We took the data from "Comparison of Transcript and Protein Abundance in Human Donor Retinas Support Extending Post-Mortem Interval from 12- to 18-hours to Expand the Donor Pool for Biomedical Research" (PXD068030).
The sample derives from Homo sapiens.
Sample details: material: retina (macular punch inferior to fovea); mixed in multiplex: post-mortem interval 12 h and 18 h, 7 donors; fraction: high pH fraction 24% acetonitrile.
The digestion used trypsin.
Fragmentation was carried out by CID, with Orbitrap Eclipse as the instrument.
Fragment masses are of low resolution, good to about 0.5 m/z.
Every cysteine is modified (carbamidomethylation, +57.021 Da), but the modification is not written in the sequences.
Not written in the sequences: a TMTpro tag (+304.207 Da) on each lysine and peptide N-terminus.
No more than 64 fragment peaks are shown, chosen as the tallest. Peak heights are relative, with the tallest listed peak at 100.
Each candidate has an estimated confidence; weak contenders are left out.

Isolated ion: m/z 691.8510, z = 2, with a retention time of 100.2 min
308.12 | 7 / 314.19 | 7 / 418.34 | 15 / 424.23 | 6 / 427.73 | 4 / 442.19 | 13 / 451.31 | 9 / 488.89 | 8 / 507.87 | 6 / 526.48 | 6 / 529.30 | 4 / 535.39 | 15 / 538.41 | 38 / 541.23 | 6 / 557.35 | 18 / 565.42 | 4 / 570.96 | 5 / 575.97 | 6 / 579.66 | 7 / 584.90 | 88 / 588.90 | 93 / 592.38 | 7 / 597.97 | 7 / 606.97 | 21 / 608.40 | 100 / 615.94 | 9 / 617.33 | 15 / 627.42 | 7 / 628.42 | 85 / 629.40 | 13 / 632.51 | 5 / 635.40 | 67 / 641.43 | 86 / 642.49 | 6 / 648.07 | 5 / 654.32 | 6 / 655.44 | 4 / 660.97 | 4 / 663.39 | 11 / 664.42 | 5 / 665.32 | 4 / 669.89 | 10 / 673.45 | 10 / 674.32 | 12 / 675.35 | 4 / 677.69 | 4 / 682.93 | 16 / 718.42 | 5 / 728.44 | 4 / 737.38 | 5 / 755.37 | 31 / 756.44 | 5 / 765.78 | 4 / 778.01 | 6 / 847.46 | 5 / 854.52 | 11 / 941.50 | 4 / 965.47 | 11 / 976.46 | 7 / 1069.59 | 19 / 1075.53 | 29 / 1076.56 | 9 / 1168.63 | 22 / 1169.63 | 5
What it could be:
#1 NWIEEVTGM - 0.75
Measured neutral mass: 1381.687 Da
Explained peaks: y3 = 308.12, precursor-H2O(2+) = 682.93, b3 = 718.42, b4 = 847.46, b5 = 976.46, b6 = 1075.53, b6 13C = 1076.56